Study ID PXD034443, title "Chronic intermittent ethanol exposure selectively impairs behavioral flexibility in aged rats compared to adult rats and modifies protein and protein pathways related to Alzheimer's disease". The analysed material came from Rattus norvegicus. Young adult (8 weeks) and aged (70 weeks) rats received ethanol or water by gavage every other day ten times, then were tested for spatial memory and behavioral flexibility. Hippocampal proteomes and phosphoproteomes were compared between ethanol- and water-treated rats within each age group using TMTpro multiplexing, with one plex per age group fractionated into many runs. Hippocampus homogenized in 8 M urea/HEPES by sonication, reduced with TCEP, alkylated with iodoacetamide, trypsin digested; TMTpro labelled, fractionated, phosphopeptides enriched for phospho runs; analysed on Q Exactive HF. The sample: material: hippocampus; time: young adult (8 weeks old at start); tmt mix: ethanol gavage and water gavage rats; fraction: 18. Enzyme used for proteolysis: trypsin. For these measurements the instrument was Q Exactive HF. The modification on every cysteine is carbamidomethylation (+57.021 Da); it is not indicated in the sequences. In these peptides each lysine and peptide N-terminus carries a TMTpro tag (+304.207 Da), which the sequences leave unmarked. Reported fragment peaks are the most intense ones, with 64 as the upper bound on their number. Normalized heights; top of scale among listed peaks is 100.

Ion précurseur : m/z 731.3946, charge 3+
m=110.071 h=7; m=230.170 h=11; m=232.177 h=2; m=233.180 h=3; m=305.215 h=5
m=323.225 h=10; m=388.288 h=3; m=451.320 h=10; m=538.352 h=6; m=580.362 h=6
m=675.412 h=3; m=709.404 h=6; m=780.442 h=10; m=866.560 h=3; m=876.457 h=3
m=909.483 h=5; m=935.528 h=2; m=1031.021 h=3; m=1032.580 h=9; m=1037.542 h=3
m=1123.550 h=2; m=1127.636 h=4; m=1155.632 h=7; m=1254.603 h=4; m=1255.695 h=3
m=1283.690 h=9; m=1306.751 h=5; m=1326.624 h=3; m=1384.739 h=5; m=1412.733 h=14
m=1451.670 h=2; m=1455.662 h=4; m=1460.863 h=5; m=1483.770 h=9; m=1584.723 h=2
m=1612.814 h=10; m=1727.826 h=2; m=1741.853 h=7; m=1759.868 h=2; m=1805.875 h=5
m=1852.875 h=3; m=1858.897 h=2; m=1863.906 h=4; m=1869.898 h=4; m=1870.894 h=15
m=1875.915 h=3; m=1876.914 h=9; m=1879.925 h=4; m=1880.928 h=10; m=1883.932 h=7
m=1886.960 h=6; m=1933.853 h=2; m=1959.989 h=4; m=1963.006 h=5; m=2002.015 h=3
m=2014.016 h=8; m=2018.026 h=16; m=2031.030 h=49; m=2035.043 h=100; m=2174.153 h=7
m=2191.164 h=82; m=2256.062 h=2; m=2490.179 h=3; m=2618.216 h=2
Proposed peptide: KECEQEAEEK
ID confidence: 99%
Competing matches: nothing close
Modifications: only the fixed ones | Elemental formula: C74[13C]21H157N17[15N]6O32S | Mass error: +0.3 ppm | Matched intensity: 22% | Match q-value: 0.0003 | Protein match: Golgin subfamily A member 4 (Golga4, Q5U4E6) | Protein positions: 2001-2010 | Species: Rattus norvegicus | Order not shown by the fragments: C3-E4
Annotated peaks: {"305.215": "intact tag", "451.320": "y1", "580.362": "y2", "709.404": "y3", "780.442": "y4", "866.560": "b2", "909.483": "y5", "1037.542": "y6", "1127.636": "a4", "1155.632": "b4", "1255.695": "a5", "1283.690": "b5", "1326.624": "y8", "1384.739": "a6", "1412.733": "b6", "1455.662": "y9", "1483.770": "b7", "1612.814": "b8", "1741.853": "b9"}